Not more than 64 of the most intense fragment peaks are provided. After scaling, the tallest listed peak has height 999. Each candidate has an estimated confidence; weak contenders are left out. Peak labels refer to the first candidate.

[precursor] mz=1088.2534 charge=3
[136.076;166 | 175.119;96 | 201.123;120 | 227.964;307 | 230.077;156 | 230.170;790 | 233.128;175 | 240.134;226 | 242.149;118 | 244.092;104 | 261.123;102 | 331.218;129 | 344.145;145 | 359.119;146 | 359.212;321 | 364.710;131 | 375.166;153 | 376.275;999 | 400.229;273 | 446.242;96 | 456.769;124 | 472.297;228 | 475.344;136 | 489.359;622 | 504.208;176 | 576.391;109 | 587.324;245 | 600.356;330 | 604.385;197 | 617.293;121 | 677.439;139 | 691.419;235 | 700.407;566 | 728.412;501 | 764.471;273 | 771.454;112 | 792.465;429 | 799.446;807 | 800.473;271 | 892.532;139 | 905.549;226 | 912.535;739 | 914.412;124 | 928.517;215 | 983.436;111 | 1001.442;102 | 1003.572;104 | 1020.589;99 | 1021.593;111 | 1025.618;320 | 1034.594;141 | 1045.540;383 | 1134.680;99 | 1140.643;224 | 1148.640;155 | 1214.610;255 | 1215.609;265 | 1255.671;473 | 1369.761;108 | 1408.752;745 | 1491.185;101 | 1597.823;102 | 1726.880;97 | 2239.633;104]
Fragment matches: 376.275 (y1 +K(tmt)); 475.344 (y2 +V); 576.391 (y3 +T); 677.439 (y4 +T); 764.471 (y5 +S); 892.532 (y6 +Q); 1020.589 (y7 +Q); 587.324 (b3 +(tmt)-DEL); 700.407 (b4 +I); 928.517 (b6 +VE); 1214.610 (b9 +GND); 446.242 (a2); 230.170 (whole tag); 1021.593 (y7 iso1); 1215.609 (b9 iso1)
Possible identities: {"(tmt)-DELIVEGNDIESVSGSAALIQQSTTVK(tmt) via the M+1 peak": 0.90}
Modifications: a TMT 6/10/11-plex tag on the N-terminus and a TMT 6/10/11-plex tag on K27
Elemental formula: C134[13C]8H239N33[15N]2O51
Theoretical neutral mass: 3260.7393 Da
Backbone bonds with an ion: 11 of 26
Protein: Large ribosomal subunit protein uL6 (RpL9, P50882)
Organism: Drosophila melanogaster
Precursor neutral mass: 3261.738 Da (M+1 peak)
Residues whose order the peaks leave open: D1-L3, V5-E6, G7-D9, I10-I20

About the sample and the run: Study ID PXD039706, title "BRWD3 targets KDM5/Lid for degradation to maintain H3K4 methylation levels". The sample under study is from Drosophila melanogaster. The sample: material: embryos; time: 18-24 h after egg laying; extract: anti-HA immunoprecipitation; mixed conditions: BRWD3-HA IP and Oregon-R control IP, 3 replicates each. Enzymatic digestion was performed using trypsin. Which instrument and fragmentation? Orbitrap Fusion and HCD.